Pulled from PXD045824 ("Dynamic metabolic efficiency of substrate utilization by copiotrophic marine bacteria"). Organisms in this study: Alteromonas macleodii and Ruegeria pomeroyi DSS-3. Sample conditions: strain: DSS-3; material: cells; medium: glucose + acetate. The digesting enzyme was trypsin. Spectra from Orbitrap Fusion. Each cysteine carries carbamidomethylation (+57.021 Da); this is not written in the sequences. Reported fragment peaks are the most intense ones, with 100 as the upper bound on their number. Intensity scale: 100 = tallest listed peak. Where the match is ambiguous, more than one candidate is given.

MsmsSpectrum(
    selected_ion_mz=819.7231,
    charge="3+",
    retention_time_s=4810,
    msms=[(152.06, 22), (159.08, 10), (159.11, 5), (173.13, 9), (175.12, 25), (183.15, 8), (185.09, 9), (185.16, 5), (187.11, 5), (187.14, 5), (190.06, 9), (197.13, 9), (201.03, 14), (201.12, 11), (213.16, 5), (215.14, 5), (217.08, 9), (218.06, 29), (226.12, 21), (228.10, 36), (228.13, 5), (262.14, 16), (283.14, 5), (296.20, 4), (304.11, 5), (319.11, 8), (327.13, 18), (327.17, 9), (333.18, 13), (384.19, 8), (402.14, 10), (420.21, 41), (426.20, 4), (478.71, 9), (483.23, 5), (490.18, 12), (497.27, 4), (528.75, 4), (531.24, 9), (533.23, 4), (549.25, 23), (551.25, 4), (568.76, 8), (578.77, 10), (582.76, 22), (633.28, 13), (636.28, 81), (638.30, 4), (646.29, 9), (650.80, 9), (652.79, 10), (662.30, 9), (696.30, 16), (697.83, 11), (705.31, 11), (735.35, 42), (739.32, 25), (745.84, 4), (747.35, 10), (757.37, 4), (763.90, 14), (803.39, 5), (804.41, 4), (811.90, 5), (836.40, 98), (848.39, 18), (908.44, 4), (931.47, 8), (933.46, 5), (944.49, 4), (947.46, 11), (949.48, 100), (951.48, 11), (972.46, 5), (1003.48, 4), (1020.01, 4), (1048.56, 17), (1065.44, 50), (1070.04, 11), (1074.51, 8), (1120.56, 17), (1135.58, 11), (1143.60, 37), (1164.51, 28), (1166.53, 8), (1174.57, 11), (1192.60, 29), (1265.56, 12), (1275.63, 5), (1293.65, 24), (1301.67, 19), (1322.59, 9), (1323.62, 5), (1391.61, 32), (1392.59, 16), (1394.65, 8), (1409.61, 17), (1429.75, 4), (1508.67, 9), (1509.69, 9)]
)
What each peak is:
m/z 159.08: internal TG
m/z 159.11: internal SV-CO
m/z 173.13: internal VT-CO
m/z 185.16: internal VL-CO
m/z 187.11: internal SV
m/z 187.14: internal LT-CO
m/z 190.06: a2
m/z 197.13: internal LT-H2O
m/z 201.12: internal VT
m/z 213.16: internal VL
m/z 215.14: internal LT
m/z 217.08: internal SE
m/z 218.06: b2
m/z 262.14: y2
m/z 304.11: internal SES
m/z 319.11: b3
m/z 327.13: internal PND
m/z 333.18: y3
m/z 402.14: b4-H2O
m/z 420.21: y4
m/z 426.20: internal PNDV
m/z 483.23: internal RPND
m/z 531.24: y5-H2O
m/z 533.23: b9²⁺
m/z 549.25: y5
m/z 582.76: b10²⁺
m/z 633.28: b11²⁺
m/z 636.28: y6
m/z 652.79: b12-H2O²⁺
m/z 696.30: b13-H2O²⁺
m/z 705.31: b13²⁺
m/z 735.35: y7
m/z 739.32: b6
m/z 745.84: b14-H2O²⁺
m/z 836.40: y8
m/z 931.47: y9-H2O
m/z 949.48: y9
m/z 1048.56: y10
m/z 1065.44: b9
m/z 1070.04: y20²⁺
m/z 1120.56: y21²⁺
m/z 1135.58: y11
m/z 1164.51: b10
m/z 1192.60: y12
m/z 1265.56: b11
m/z 1275.63: y13-H2O
m/z 1293.65: y13
m/z 1322.59: b12
m/z 1391.61: b13-H2O
m/z 1392.59: b13-NH3
m/z 1409.61: b13
m/z 1508.67: b14
First choice: GCTTYRPNDVTGSVLTVSESADK
Confidence in the match: 99%
Formula: C101H165N29O40S | Theoretical neutral mass: 2456.1489 Da | Mass error: -0.6 ppm | Bonds covered: 16 of 22 | Protein: Vitamin B12-dependent ribonucleotide reductase (SPO3194, Q5LNK9) | Protein positions: 547-569 | Taxon: Ruegeria pomeroyi
Likely also present: LPQGTPIETTAGDLAR, 2+, precursor 820.43. Ions: y1 175.12, b5 497.27, y9 933.46, y11 1143.60, y13 1301.67